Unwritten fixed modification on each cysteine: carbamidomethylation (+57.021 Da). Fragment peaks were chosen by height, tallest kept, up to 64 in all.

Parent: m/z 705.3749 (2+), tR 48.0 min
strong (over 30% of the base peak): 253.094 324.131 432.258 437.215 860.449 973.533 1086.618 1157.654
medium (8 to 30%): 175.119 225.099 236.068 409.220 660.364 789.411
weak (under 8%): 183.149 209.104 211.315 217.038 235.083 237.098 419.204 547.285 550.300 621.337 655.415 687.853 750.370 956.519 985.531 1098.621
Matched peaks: y1 175.119; int. HA 209.104; a2 225.099; b2-H2O 235.083; b2 253.094; b3 324.131; a4 409.220; b4-H2O 419.204; y4 432.258; b4 437.215; y5 547.285; b5 550.300; b6 621.337; y6 660.364; y7 789.411; y8 860.449; y9 973.533; y10 1086.618; y11 1157.654
Assignment: DHAIIAEIDGTVR - 99%
Modifications: none; Chemical formula: C60H100N18O21; Bonds covered: 9 of 12; Protein match: DNA-directed RNA polymerase subunit beta' (rpoC, Q57CP9); Measured neutral mass: 1408.735 Da; Residues the ladder does not order: D1-H2, G10-V12

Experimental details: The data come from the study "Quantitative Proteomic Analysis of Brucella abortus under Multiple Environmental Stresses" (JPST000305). Sample species: Brucella abortus. For digestion, trypsin was used. MS instrument: Q Exactive.